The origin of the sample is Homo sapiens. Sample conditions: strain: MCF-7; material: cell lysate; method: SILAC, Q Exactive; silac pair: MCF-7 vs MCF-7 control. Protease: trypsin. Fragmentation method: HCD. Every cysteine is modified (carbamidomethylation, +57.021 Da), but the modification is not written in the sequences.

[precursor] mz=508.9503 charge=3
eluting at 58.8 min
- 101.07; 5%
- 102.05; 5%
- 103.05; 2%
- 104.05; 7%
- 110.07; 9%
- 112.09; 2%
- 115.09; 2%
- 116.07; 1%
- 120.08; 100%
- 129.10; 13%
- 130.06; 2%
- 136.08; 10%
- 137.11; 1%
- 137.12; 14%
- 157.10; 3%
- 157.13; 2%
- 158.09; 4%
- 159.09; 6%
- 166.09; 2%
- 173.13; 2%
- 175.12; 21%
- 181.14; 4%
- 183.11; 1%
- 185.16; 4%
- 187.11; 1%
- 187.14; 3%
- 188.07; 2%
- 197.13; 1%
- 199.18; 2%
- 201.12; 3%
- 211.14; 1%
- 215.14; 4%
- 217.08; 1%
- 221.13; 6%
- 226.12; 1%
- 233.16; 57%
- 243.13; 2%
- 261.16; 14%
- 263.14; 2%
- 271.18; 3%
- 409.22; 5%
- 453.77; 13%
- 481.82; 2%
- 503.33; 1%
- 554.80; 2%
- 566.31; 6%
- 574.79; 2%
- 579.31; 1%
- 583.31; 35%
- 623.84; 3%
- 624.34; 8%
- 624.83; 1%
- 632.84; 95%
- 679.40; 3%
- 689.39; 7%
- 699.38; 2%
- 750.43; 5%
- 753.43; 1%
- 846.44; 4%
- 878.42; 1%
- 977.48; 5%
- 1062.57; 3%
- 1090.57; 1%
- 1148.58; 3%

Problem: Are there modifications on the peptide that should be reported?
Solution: No, none to report.

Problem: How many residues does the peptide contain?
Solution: It contains 13 residues.

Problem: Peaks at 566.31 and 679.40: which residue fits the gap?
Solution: A difference of 113.09 is observed; it matches leucine or isoleucine (L/I), residue mass 113.08.

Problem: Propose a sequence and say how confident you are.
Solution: FIVGSDRAIFMLR (prob. 0.99)

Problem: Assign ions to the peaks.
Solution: [(120.08, "immonium F"), (632.84, "y11²⁺"), (233.16, "a2"), (583.31, "y10²⁺"), (175.12, "y1"), (261.16, "b2"), (129.10, "internal VG-CO"), (453.77, "y7²⁺"), (624.34, "y11-NH3²⁺"), (689.39, "y12²⁺"), (104.05, "immonium M"), (566.31, "y4"), (750.43, "y6"), (158.09, "y1-NH3"), (271.18, "y2-NH3"), (679.40, "y5"), (623.84, "y11-H2O²⁺"), (1148.58, "y10-NH3"), (157.10, "internal VG"), (112.09, "immonium R-NH3"), (574.79, "y10-NH3²⁺"), (554.80, "y9²⁺"), (1090.57, "y9-H2O")]

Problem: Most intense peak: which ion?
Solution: The ion observed at m/z 120.08 is immonium F. It represents the immonium ion of phenylalanine.

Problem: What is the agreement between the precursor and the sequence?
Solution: The theoretical value, m/z 508.9500, yields a relative error of +0.5 ppm.

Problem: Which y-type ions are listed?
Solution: y1, y4, y5, y6, y7, y9, y10, y11 and y12.